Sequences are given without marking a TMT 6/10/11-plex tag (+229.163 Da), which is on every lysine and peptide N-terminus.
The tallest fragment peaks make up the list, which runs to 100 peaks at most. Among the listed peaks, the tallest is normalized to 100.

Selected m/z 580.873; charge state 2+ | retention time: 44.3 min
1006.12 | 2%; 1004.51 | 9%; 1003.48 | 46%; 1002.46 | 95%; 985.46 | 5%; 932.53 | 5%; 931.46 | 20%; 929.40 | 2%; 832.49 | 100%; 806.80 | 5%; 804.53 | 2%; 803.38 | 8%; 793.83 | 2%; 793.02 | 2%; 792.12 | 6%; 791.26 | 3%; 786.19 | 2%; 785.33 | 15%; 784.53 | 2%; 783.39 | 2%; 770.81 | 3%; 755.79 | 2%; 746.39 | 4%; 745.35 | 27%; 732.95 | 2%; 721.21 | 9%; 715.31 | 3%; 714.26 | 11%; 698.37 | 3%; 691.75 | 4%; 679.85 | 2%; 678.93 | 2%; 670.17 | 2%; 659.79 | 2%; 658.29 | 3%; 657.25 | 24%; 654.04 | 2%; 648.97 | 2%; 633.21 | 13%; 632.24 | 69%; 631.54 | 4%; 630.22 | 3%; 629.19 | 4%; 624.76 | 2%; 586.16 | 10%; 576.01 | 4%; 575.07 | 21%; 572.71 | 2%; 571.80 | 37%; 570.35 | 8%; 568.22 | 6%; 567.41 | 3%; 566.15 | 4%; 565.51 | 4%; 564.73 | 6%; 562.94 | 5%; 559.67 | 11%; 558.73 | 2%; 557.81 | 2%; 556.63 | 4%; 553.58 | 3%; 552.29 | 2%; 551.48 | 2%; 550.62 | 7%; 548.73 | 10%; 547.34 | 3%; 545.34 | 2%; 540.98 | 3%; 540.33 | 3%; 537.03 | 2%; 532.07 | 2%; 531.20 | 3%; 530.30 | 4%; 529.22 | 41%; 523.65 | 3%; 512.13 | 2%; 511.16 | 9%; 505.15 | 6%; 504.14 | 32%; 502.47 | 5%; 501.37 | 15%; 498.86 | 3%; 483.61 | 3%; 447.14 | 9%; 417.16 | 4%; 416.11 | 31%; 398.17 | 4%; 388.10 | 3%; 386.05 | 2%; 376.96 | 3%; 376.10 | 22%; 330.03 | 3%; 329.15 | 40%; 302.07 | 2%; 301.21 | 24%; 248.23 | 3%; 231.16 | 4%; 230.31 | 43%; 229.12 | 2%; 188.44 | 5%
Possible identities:
1. VSLGAGAK (prob. 0.99)
Modified residues: only the fixed ones; Bonds covered: 7 of 7; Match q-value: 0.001; Observed mass: 1159.731 Da; Specificity: one end was not made by the enzyme; Order not shown by the fragments: none
Interpreted peaks: 301.21 a1; 329.15 b1; 376.10 y1; 376.96 y1 M+1; 388.10 a2; 398.17 b2-18; 416.11 b2; 417.16 b2 M+1; 447.14 y2; 504.14 y3; 505.15 y3 M+1; 511.16 b3-18; 512.13 b3-18 M+1; 529.22 b3; 530.30 b3 M+1; 568.22 b4-18; 571.80 parent-18^2+; 586.16 b4; 632.24 y5; 633.21 y5 M+1; 657.25 b5; 658.29 b5 M+1; 714.26 b6; 715.31 b6 M+1; 745.35 y6; 746.39 y6 M+1; 785.33 b7; 786.19 b7 M+1; 832.49 y7

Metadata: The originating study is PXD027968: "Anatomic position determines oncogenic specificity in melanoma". Sample organism: Homo sapiens. Sample details: strain: WM3918; material: melanoma cells; genotype: CRKL overexpression; extract: anti-V5 immunoprecipitation; multiplexed groups: V5-tagged CRKL bait (6 replicates) and untagged CRKL control (5 replicates). Proteolysis: trypsin. Instrument and fragmentation method: Orbitrap Fusion Lumos, CID. Expect fragment mass errors of up to 0.5 m/z.